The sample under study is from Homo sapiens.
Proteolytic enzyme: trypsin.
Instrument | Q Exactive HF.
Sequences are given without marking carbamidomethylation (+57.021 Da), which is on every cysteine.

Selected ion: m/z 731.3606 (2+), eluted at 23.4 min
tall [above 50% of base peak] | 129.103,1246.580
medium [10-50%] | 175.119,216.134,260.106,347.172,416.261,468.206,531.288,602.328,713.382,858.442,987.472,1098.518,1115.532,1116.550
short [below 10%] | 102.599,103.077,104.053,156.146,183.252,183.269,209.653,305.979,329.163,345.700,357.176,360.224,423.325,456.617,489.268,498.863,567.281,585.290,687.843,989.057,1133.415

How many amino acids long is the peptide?
12 residues in total.

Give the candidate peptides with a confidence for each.
1) SKMQEQQADLQR 0.99

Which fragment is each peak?
y(1) +R at 175.12 | y(3) +LQ at 416.26 | y(4) +D at 531.29 | y(5) +A at 602.33 | y(7) +QQ at 858.44 | y(9) +QE at 1115.53 | y(10) +M at 1246.58 | y(11)^2+ +K at 687.84 | b(2) +SK at 216.13 | b(3) +M at 347.17 | y(9)-17 at 1098.52 | b(3)-18 at 329.16 | int. MQ at 260.11 | int. DLQ at 357.18 | imm(M) at 104.05

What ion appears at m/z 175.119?
Assignment for m/z 175.119: y(1), i.e. the last residue (R), charge 1+.